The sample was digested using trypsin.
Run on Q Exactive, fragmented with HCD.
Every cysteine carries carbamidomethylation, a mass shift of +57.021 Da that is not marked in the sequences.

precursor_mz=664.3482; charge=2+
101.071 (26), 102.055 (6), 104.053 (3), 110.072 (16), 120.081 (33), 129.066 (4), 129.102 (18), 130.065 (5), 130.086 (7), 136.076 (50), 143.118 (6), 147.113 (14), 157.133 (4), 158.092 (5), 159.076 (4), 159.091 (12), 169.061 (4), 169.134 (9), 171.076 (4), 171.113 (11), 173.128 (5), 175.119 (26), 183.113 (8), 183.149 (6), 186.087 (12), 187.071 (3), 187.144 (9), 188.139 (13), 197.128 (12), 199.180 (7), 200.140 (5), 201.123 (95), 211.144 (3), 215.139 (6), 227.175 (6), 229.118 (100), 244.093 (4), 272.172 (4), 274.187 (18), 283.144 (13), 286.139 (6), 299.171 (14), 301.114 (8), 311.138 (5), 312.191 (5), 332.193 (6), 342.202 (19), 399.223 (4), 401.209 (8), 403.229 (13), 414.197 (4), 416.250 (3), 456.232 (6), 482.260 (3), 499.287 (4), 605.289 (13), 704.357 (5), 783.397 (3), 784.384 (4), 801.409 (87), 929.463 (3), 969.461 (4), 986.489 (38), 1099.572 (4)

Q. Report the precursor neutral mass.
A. From (m/z − 1.00728) × 2 we get 1326.682 Da.

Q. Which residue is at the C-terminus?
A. Arginine (R).

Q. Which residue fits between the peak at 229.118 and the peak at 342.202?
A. Spacing 113.084 -> leucine or isoleucine (L/I), residue mass 113.084.

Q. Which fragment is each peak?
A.
101.07: immonium Q
143.12: int(IG-CO)
158.09: y1-NH3
169.13: int(PV-CO)
171.11: int(IG)
175.12: y1
186.09: int(GQ)
197.13: int(PV)
199.18: int(LI-CO)
201.12: a2
227.18: int(LI)
229.12: b2
299.17: int(IGQ)
342.20: b3
399.22: b4
401.21: y7++
403.23: y3
456.23: y8-H2O++
605.29: y5
704.36: y6
783.40: y7-H2O
784.38: y7-NH3
801.41: y7
929.46: y8
969.46: y9-NH3
986.49: y9
1099.57: y10

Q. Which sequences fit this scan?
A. DLIGQPVSDN[Deamidated]IR (prob. 90%)

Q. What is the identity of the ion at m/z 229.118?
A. Peak at m/z 229.118, assigned b2: the first 2 residues (DL), charge 1+.